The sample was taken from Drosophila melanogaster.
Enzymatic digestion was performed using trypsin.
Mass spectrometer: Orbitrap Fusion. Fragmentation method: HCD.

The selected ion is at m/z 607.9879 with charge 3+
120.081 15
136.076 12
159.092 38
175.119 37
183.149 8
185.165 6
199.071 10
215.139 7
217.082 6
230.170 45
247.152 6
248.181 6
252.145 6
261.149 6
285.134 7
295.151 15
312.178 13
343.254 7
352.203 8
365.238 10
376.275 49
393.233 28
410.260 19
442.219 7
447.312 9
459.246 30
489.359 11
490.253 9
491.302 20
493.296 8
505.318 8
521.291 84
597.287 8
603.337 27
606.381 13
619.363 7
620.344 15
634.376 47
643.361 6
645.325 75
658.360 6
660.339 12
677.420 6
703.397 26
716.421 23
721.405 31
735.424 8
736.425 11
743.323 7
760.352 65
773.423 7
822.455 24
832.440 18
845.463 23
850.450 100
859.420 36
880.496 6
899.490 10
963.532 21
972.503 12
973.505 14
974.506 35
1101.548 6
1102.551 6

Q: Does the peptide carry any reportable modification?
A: Yes. Present: a TMT 6/10/11-plex tag on the N-terminus.

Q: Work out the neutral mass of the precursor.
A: Take the m/z, subtract 1.00728, multiply what remains by 3, and you get 1820.942 Da.

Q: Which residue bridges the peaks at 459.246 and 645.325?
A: Gap: 186.079 | Match: tryptophan (W) | Residue mass: 186.079

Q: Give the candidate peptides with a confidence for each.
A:
1. [+229.1629]-YQLSELVDWFHR (prob. 99%)

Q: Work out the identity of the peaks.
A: imm(F) 120.08, imm(Y) 136.08, imm(W) 159.09, y1 175.12, internal-SE-H2O 199.07, internal-SE 217.08, intact tag 230.17, internal-FH 285.13, y2-NH3 295.15, y2 312.18, a1 365.24, b1 393.23, y3-NH3 442.22, y3 459.25, a2 493.30, b2 521.29, a3 606.38, b3 634.38, y4 645.33, b4-H2O 703.40, b4 721.41, y5-NH3 743.32, y5 760.35, a5 822.46, b5-H2O 832.44, b5 850.45, y6 859.42, b6 963.53, y7 972.50, y7 13C 973.51, y8 1101.55, y8 13C 1102.55

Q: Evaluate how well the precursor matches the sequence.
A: A theoretical m/z of 607.9877 puts the error at +0.3 ppm.

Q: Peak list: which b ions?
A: b1, b2, b3, b4, b5 and b6.